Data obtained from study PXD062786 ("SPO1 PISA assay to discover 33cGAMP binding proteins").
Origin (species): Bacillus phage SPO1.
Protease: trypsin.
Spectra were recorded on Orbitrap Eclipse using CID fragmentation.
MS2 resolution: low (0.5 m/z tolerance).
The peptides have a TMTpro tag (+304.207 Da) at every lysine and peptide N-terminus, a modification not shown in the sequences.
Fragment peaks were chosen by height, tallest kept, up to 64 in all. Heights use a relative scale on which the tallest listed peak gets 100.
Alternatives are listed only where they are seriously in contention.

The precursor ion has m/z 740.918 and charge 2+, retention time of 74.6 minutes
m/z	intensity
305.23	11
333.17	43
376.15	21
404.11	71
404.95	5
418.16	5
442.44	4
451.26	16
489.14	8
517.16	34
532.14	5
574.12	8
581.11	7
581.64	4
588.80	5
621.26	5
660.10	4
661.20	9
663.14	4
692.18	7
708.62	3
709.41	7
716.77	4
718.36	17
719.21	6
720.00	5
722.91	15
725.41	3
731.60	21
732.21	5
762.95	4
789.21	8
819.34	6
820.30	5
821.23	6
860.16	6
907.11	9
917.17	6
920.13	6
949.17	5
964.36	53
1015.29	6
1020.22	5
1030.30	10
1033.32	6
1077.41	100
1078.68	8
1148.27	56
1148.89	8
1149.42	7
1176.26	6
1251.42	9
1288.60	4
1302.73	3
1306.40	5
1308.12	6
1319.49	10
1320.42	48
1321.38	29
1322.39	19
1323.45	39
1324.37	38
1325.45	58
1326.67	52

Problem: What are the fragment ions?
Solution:
* 333.17 = y3 +SAR
* 907.11 = y9
* 964.36 = y10 +G
* 1077.41 = y11 +I
* 404.11 = b1 +V
* 517.16 = b2 +I
* 574.12 = b3 +G
* 661.20 = b4 +S
* 718.36 = b5 +G
* 819.34 = b6 +T
* 1033.32 = b8 +TL
* 1148.27 = b9 +D
* 1306.40 = b11 +SA
* 1288.60 = b11-H2O
* 376.15 = a1
* 489.14 = a2
* 731.60 = precursor-H2O^2
* 404.95 = b1+i
* 719.21 = b5+i

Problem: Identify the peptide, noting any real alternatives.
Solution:
#1 VIGSGTTLDSAR	firm, 99%

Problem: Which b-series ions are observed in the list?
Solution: b1, b2, b3, b4, b5, b6, b8, b9 and b11.

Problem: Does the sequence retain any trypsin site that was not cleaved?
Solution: No, none.